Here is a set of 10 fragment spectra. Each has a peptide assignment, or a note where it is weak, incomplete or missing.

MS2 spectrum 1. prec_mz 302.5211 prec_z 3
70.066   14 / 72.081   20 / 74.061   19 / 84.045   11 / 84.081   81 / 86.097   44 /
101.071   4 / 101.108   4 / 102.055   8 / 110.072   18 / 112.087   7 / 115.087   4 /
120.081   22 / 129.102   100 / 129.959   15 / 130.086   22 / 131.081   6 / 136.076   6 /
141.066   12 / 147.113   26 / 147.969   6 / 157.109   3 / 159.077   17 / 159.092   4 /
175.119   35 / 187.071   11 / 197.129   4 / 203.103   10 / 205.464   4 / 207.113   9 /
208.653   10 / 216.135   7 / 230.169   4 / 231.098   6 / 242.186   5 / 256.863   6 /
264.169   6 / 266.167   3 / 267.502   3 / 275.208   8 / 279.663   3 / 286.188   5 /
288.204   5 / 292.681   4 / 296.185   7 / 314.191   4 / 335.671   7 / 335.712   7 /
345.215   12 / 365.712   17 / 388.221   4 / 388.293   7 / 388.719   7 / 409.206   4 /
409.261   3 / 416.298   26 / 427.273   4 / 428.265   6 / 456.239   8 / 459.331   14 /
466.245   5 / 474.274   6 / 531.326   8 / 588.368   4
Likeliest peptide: SKTEALKK isolated at M+1
Confidence: 0.99
Elemental formula: C39H73N11O13
Calculated mass: 903.5389 Da
Share of listed intensity explained: 49%
Bond coverage: 7 of 7
Measured neutral mass: 904.541 Da (M+1 peak)
Fragment annotation: {"y1++": 74.06, "imm E-H2O": 84.05, "imm K-NH3": 84.08, "imm L/I": 86.10, "imm K": 101.11, "imm E": 102.06, "y1-H2O": 129.10, "y1-NH3": 130.09, "y1": 147.11, "b3++": 159.09, "b2": 216.14, "y4++": 230.17, "y2": 275.21, "prec-H2O+++": 296.19, "y6++": 345.22, "y3": 388.29, "y7++": 409.26, "y4": 459.33, "y5": 588.37}

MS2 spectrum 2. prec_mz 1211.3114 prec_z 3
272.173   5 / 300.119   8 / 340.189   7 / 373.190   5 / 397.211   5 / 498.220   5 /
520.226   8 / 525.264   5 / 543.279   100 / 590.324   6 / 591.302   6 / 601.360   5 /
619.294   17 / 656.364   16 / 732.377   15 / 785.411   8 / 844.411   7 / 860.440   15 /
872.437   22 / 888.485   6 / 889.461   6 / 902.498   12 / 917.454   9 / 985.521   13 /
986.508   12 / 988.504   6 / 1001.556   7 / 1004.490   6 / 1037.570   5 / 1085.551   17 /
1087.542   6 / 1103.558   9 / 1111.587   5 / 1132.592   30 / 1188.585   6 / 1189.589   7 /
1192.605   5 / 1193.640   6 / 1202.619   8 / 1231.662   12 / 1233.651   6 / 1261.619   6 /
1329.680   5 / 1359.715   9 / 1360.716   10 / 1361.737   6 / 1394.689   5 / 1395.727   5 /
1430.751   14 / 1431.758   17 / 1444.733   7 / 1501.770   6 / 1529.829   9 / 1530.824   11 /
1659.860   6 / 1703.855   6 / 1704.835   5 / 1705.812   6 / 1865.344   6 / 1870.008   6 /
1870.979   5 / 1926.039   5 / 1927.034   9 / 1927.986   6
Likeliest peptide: MLQM[Oxidation]VLQGSVGTTVNQGPLEVAQVFLSEIPSDPK isolated at M+3
Confidence: 0.70
Other candidates: MLQM[Oxidation]VLQGSVGTTVN[Deamidated]QGPLEVAQVFLSEIPSDPK isolated at M+2, probability 0.10; M[Oxidation]LQMVLQGSVGTTVNQGPLEVAQVFLSEIPSDPK isolated at M+3, probability 0.05; something else, probability 0.15
Measured neutral mass: 3630.912 Da (M+3 peak)
Fragment annotation under the best match: {"PSD internal": 300.12, "PLE internal": 340.19, "b3": 373.19, "GPLE internal": 397.21, "b4": 520.23, "y5-H2O": 525.26, "y5": 543.28, "a5": 591.30, "b5": 619.29, "y6": 656.36, "b6": 732.38, "y7": 785.41, "b7": 860.44, "y8": 872.44, "a8": 889.46, "b8": 917.45, "y9": 985.52, "b9": 1004.49, "b10-H2O": 1085.55, "b10": 1103.56, "y10": 1132.59, "y11": 1231.66, "b12": 1261.62, "y12": 1359.72, "y12 isotope": 1360.72, "y13": 1430.75, "y13 isotope": 1431.76, "b14-NH3": 1444.73, "y14": 1529.83, "y14 isotope": 1530.82, "b16": 1703.86, "y18": 1926.04, "y18 isotope": 1927.03}

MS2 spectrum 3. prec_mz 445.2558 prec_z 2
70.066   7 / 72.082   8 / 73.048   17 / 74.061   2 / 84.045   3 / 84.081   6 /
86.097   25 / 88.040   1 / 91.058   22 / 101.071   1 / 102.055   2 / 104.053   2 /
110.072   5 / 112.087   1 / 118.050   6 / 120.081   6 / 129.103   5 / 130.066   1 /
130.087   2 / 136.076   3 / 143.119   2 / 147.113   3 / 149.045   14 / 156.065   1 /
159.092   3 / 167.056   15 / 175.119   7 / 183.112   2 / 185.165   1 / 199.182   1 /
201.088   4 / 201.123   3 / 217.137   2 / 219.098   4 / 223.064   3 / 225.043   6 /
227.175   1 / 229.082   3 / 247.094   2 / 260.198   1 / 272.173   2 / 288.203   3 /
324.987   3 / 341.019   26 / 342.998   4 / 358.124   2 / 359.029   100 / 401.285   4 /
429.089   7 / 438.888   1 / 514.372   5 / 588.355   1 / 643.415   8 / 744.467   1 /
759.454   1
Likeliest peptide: TGAAGDRLK isolated at M+1
Confidence: 0.35
Other candidates: something else, probability 0.65
Measured neutral mass: 888.497 Da (M+1 peak)
Fragment annotation: {"a1": 74.06, "imm K-NH3": 84.08, "imm L/I": 86.10, "imm D": 88.04, "imm R-NH3": 112.09, "y1-H2O": 129.10, "y1-NH3": 130.09, "y1": 147.11, "y2": 260.20, "y5": 588.36}

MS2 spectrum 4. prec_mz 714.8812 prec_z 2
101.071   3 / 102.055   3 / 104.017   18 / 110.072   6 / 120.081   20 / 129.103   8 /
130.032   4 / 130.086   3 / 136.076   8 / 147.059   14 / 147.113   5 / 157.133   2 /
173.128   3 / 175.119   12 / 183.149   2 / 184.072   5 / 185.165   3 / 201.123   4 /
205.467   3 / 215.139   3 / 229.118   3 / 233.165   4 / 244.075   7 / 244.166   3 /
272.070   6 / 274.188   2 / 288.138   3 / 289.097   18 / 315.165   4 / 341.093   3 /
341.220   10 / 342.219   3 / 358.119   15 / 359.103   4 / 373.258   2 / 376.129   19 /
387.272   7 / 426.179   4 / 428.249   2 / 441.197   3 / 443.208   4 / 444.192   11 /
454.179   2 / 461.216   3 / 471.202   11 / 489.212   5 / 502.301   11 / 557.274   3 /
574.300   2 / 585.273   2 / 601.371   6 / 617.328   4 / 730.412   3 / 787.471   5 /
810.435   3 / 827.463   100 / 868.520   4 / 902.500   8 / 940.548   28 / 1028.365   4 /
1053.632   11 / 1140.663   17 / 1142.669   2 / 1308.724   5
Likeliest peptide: C[Propionamide]NSLLPLDDIVR
Confidence: 0.70
Other candidates: something else, probability 0.30
Measured neutral mass: 1427.748 Da
Fragment annotation: {"a1": 147.06, "SL-CO internal": 173.13, "y1": 175.12, "SL internal": 201.12, "LD internal": 229.12, "b2-NH3": 272.07, "y2": 274.19, "b2": 289.10, "NSL internal": 315.17, "b3-H2O": 358.12, "b3-NH3": 359.10, "b3": 376.13, "y3": 387.27, "NSLL internal": 428.25, "PLDD internal": 441.20, "a4": 461.22, "b4-H2O": 471.20, "b4": 489.21, "y4": 502.30, "b5-NH3": 585.27, "y5": 617.33, "y6": 730.41, "y7-NH3": 810.44, "y7": 827.46, "y8": 940.55, "y9": 1053.63, "y10": 1140.66}

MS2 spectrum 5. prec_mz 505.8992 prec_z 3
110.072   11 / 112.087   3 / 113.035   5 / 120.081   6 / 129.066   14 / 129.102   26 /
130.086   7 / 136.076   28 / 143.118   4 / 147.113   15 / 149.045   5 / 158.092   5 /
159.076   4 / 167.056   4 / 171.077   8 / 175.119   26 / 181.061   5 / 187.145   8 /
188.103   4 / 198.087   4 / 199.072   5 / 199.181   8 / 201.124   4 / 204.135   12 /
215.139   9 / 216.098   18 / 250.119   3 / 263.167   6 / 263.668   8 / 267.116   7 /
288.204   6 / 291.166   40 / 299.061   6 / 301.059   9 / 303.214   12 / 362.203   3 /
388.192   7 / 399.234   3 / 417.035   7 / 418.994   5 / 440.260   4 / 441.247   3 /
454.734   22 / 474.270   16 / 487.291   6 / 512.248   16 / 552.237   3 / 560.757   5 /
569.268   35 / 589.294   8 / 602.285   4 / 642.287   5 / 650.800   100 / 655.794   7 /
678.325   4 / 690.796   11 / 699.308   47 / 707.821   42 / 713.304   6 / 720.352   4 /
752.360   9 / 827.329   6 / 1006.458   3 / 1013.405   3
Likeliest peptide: TNYNDRYDE[Carbamidomethyl]IR
Confidence: 0.70
Other candidates: something else, probability 0.30
Measured neutral mass: 1514.676 Da
Fragment annotation: {"imm R-NH3": 112.09, "imm Y": 136.08, "y1-NH3": 158.09, "y1": 175.12, "a2": 188.10, "b2-H2O": 198.09, "b2-NH3": 199.07, "b2": 216.10, "y2": 288.20, "y6++": 454.73, "y3": 474.27, "y7++": 512.25, "y8-NH3++": 560.76, "y8++": 569.27, "y4": 589.29, "y9-NH3++": 642.29, "y9++": 650.80, "y10-NH3++": 699.31, "y10++": 707.82, "y5": 752.36, "y7-NH3": 1006.46}

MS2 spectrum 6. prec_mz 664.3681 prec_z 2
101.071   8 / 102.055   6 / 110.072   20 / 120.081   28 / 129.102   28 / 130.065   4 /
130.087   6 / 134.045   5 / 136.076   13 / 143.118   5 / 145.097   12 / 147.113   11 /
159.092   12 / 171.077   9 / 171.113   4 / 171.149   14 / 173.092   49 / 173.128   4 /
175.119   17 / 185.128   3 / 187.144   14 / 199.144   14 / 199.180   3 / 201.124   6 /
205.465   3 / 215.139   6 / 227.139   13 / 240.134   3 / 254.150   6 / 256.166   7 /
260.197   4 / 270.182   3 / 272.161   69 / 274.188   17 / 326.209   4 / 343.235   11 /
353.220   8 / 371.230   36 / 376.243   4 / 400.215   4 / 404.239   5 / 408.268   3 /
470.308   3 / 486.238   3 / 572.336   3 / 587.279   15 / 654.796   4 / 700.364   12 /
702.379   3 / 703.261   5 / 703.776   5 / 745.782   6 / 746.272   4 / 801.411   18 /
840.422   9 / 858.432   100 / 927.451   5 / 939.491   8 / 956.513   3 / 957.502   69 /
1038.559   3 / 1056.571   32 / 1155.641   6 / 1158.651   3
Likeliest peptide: TAVVVGTITD[Dehydrated]DVR
Confidence: 0.40
Other candidates: TAVVVGTITDD[Dehydrated]VR, probability 0.40; TAVVVGTIT[Dehydrated]DDVR, probability 0.05
Measured neutral mass: 1326.722 Da
Fragment annotation under the best match: {"AV-CO internal": 143.12, "a2": 145.10, "AV internal": 171.11, "VV-CO internal": 171.15, "b2": 173.09, "y1": 175.12, "TI-CO internal": 187.14, "VV internal": 199.14, "TI internal": 215.14, "b3-H2O": 254.15, "VVG internal": 256.17, "AVV internal": 270.18, "b3": 272.16, "y2": 274.19, "a4": 343.24, "b4-H2O": 353.22, "b4": 371.23, "y5": 587.28, "y6": 700.36, "y7": 801.41, "y8-H2O": 840.42, "y8": 858.43, "y9-H2O": 939.49, "y9": 957.50, "y10-H2O": 1038.56, "y10": 1056.57, "y11": 1155.64}

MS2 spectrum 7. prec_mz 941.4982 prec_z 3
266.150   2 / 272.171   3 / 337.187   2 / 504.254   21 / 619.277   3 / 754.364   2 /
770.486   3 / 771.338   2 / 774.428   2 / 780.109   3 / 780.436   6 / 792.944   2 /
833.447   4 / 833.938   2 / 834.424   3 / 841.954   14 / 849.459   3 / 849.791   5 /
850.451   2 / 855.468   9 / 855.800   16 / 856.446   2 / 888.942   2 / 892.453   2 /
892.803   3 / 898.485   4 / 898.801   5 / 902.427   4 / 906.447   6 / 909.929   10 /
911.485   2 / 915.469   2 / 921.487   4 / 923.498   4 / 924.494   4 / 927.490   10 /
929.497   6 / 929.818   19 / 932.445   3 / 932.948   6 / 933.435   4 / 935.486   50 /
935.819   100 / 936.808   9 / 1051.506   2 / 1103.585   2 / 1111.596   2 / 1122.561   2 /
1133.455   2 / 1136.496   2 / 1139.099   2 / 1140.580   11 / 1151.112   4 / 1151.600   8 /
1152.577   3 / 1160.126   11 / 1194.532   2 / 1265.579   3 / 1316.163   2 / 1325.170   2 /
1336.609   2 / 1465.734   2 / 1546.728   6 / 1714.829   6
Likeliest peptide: EEPELRPRPPRPLDSHLAIN[Deamidated]GSANR
Confidence: 0.60
Other candidates: something else, probability 0.40
Measured neutral mass: 2821.473 Da
Fragment annotation: {"y5": 504.25, "y6": 619.28, "b6": 754.36, "b14-NH3++": 833.45, "b14++": 841.95, "y23+++": 855.47, "y23+++ isotope": 855.80, "y9-H2O": 898.49, "prec-H2O+++": 935.49, "prec-NH3+++": 935.82, "y11-H2O": 1122.56, "y11": 1140.58, "b20-H2O++": 1151.11, "b20-NH3++": 1151.60, "b20++": 1160.13, "b24-NH3++": 1316.16, "y14": 1465.73}

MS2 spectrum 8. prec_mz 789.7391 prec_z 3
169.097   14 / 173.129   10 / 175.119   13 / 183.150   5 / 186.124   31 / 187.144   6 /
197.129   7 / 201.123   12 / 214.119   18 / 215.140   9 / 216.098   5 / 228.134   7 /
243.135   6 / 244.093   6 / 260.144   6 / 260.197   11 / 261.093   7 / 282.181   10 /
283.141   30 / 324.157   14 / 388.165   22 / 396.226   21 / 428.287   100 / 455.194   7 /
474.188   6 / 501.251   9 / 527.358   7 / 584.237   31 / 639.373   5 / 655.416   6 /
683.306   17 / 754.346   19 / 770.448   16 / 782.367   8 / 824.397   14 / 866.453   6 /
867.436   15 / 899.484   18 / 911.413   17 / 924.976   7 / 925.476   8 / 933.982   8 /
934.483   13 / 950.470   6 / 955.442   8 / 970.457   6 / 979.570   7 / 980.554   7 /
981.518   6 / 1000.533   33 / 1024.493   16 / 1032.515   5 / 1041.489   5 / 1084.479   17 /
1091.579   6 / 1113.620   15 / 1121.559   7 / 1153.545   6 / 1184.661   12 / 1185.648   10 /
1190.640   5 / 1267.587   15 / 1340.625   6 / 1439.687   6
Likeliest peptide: NVC[Propionamide]LPPEMEVALTEDQVPALK
Confidence: 0.75
Other candidates: something else, probability 0.25
Measured neutral mass: 2366.195 Da
Fragment annotation: {"PA internal": 169.10, "a2": 186.12, "LT-CO internal": 187.14, "VP internal": 197.13, "b2": 214.12, "LT internal": 215.14, "DQ-CO internal": 216.10, "QV internal": 228.13, "DQ internal": 244.09, "y2": 260.20, "EM internal": 261.09, "PAL internal": 282.18, "PPE internal": 324.16, "b3": 388.17, "QVPA internal": 396.23, "y4": 428.29, "PPEM internal": 455.19, "TEDQ internal": 474.19, "b4": 501.25, "y5": 527.36, "PPEME internal": 584.24, "y6": 655.42, "PPEMEV internal": 683.31, "y7": 770.45, "b7": 824.40, "y8": 899.48, "y17-H2O++": 924.98, "y17-NH3++": 925.48, "y17++": 933.98, "y17++ isotope": 934.48, "b8": 955.44, "y18-H2O++": 981.52, "y9": 1000.53, "b9": 1084.48, "y10": 1113.62, "y11": 1184.66}

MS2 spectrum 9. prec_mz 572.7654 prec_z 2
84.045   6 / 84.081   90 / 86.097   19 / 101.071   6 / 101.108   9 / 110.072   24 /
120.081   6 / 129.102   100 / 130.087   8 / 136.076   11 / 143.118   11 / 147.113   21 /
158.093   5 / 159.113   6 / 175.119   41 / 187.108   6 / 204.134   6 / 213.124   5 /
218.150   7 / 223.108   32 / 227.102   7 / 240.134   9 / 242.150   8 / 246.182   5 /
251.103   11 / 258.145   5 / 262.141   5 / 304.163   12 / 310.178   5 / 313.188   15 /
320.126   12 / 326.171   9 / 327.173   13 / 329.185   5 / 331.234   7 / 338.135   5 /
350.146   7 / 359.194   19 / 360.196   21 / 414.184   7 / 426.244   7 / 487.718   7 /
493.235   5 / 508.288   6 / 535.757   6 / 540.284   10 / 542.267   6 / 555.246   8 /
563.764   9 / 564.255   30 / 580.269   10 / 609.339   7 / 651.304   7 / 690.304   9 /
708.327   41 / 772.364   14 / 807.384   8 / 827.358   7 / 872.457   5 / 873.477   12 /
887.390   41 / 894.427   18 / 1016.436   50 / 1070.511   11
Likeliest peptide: KEDM[Dioxidation]TYAVR
Confidence: 0.90
Elemental formula: C47H77N13O18S
Calculated mass: 1143.5230 Da
Share of listed intensity explained: 35%
Bond coverage: 6 of 8
Measured neutral mass: 1143.516 Da
Fragment annotation: {"imm E-H2O": 84.05, "imm K-NH3": 84.08, "a1": 101.11, "imm Y": 136.08, "y1-NH3": 158.09, "y1": 175.12, "b2-H2O": 240.13, "b2": 258.15, "y4": 508.29, "prec-H2O++": 563.76, "prec-NH3++": 564.26, "y5": 609.34, "y6": 772.36, "y7": 887.39, "y8": 1016.44}
Probable co-eluting peptide: SYSVGASGSSSR (2+), giving b2 251.10, b3 338.14, y5 493.24, y6 580.27, y7 651.30, y8 708.33, y10 894.43

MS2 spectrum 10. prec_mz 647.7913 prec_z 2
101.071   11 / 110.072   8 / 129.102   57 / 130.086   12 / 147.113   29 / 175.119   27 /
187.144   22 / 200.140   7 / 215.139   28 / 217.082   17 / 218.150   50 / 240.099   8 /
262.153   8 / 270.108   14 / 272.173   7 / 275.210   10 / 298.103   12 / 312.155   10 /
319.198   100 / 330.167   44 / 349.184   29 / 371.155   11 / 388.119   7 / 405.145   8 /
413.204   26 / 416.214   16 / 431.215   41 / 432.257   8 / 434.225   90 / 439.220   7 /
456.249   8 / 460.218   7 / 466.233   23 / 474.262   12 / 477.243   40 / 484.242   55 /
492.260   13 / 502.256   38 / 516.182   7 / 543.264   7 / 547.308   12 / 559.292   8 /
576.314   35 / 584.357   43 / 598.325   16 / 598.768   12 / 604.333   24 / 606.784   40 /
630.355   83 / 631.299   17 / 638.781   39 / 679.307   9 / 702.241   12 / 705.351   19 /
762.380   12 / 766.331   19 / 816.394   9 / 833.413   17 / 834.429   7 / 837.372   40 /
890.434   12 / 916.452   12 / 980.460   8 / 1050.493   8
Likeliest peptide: QEM[Oxidation]QE[Carbamidomethyl]VQSSR
Confidence: 0.35
Other candidates: QE[Carbamidomethyl]M[Oxidation]QEVQSSR, probability 0.20; [Carbamidomethyl]-QEM[Oxidation]QEVQSSR, probability 0.15; something else, probability 0.30
Measured neutral mass: 1293.568 Da
Fragment annotation under the best match: {"a1": 101.07, "y1": 175.12, "b2-H2O": 240.10, "y2": 262.15, "y3": 349.18, "b3-NH3": 388.12, "b3": 405.15, "y4-NH3": 460.22, "y4": 477.24, "b4-NH3": 516.18, "y5-NH3": 559.29, "y5": 576.31, "prec-H2O++": 638.78, "b5-NH3": 702.24, "y6": 762.38, "y7": 890.43}

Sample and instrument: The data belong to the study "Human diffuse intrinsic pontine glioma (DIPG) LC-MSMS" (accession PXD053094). Species: Homo sapiens. Recorded for this sample: material: anti-Flag immunoprecipitate from whole-cell lysate; extract: Flag affinity pull-down, SDS-PAGE gel bands. Proteins were subjected to digestion with trypsin. Fragmentation was carried out by HCD, with Q Exactive HF as the instrument.